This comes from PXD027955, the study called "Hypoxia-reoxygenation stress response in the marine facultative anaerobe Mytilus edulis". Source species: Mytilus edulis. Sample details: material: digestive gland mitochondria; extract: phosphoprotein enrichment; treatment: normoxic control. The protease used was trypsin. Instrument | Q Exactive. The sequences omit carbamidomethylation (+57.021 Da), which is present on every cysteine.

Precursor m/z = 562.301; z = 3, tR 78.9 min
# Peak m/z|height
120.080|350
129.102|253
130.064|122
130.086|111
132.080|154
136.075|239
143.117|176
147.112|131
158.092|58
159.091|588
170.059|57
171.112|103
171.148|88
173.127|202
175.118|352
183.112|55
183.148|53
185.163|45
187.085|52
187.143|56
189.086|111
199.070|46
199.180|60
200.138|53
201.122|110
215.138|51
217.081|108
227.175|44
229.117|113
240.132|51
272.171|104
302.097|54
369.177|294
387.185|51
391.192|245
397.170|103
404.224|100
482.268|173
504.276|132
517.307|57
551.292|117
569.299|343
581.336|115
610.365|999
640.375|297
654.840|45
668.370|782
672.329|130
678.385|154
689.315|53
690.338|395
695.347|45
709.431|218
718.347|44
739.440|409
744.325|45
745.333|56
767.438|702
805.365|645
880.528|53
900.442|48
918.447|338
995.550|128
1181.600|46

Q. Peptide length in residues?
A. 15 amino acid residues.

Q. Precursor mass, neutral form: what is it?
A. A neutral mass of 1683.881 Da follows from (m/z − 1.00728) × 3.

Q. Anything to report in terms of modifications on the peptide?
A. No reportable modification.

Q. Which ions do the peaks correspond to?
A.
* 175.118 = y1 +R
* 391.192 = y3 +SE
* 504.276 = y4 +I
* 690.338 = y6 +EG
* 805.365 = y7 +D
* 918.447 = y8 +L
* 482.268 = b4
* 569.299 = b5 +S
* 668.370 = b6 +V
* 767.438 = b7 +V
* 880.528 = b8 +L
* 995.550 = b9 +D
* 1181.600 = b11 +EG
* 158.092 = y1-17
* 672.329 = y6-18
* 900.442 = y8-18
* 551.292 = b5-18
* 640.375 = a6
* 739.440 = a7
* 143.117 = int GI-28
* 171.112 = int GI
* 173.127 = int IS-28
* 183.112 = int IS-18
* 189.086 = int SE-28
* 199.070 = int SE-18
* 201.122 = int IS
* 217.081 = int SE
* 229.117 = int ID
* 302.097 = int DEG
* 387.185 = int EGIS

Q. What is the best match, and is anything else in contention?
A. RPIDSVVLDEGISER - very high